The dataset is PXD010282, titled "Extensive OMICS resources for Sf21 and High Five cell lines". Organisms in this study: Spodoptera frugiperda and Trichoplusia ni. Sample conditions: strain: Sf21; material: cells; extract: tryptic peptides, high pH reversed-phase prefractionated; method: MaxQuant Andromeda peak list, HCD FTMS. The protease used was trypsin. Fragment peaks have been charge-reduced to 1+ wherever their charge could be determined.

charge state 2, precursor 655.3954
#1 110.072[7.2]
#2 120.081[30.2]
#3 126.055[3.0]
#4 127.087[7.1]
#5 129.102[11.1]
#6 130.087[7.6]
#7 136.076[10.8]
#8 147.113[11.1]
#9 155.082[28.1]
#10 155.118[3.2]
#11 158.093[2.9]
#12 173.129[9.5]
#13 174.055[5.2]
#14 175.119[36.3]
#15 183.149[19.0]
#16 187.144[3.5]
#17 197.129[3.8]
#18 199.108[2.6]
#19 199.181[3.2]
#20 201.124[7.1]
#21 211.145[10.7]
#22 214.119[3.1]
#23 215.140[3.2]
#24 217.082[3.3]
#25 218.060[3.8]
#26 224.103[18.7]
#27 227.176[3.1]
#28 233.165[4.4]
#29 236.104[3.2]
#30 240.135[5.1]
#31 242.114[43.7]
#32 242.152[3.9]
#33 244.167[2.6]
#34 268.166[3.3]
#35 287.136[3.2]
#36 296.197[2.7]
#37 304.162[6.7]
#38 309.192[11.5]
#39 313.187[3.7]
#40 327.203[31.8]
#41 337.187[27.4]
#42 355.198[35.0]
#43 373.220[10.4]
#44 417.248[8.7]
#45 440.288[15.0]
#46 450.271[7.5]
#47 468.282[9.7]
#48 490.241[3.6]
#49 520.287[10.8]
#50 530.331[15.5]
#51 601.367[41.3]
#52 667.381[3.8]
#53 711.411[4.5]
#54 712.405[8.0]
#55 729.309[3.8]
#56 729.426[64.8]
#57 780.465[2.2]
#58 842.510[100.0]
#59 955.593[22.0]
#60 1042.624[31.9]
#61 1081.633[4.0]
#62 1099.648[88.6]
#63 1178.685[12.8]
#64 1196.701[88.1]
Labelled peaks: 175.119 y1 +R, 304.162 y2 +E, 417.248 y3 +L, 530.331 y4 +L, 601.367 y5 +A, 729.426 y6 +Q, 842.510 y7 +L, 955.593 y8 +I, 1042.624 y9 +S, 1099.648 y10 +G, 1196.701 y11 +P, 211.145 b2 +IP, 268.166 b3 +G, 355.198 b4 +S, 468.282 b5 +I, 780.465 b8 +LQA, 158.093 y1-NH3, 287.136 y2-NH3, 711.411 y6-H2O, 712.405 y6-NH3, 1081.633 y10-H2O, 1178.685 y11-H2O, 337.187 b4-H2O, 450.271 b5-H2O, 183.149 a2, 327.203 a4, 440.288 a5, 127.087 internal-PG-CO, 155.082 internal-PG, 173.129 internal-SI-CO, 199.181 internal-IL-CO, 201.124 internal-SI, 224.103 internal-PGS-H2O, 227.176 internal-IL, 242.114 internal-PGS, 242.152 internal-LQ, 313.187 internal-LQA
Call: IPGSILQALLER
Certainty: 99%
Alternatives: none close
Molecular formula: C59H104N16O17
Precursor error: -0.2 ppm
Explained intensity: 83%
Cleavages seen: 11 of 11
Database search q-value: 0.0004
Residues the ladder does not order: none